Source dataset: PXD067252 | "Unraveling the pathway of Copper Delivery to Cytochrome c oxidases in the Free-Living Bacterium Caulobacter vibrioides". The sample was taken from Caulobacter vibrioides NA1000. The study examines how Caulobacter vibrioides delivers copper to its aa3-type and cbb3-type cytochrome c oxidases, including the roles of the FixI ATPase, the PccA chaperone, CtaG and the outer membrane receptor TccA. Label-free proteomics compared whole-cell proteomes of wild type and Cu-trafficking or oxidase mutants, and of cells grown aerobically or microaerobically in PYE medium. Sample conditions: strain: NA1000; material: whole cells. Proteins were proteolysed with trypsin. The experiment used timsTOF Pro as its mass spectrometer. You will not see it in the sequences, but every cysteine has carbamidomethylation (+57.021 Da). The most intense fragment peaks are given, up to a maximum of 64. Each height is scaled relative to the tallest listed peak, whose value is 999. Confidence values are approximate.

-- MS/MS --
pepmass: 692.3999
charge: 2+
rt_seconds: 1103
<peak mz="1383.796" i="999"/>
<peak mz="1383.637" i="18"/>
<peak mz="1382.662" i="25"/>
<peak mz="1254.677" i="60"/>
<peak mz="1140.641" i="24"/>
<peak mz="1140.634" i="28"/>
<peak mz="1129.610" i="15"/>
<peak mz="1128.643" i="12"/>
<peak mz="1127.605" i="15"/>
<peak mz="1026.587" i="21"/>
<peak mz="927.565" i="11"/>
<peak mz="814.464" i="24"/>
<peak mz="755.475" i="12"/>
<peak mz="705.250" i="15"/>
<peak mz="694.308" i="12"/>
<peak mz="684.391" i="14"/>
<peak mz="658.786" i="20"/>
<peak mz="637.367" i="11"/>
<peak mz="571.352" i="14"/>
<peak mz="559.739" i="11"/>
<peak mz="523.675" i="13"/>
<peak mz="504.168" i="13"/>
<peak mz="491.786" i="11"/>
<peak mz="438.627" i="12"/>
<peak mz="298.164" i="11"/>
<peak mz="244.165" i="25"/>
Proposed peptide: KKGGSIALEAANPK
Assignment confidence: 90%
Other possibilities: none
Modified residues: none
Explained intensity: 77%
Bonds covered: 5 of 13
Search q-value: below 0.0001
Protein's organism: Caulobacter vibrioides
Stretches of unproven order: G3-I6, A7-L8, E9-A11, P13-K14
Matched peaks: 244.165 y2 | 571.352 b6 | 755.475 b8 | 1026.587 b11 | 1127.605 y12 | 1140.634 b12 | 1383.796 parent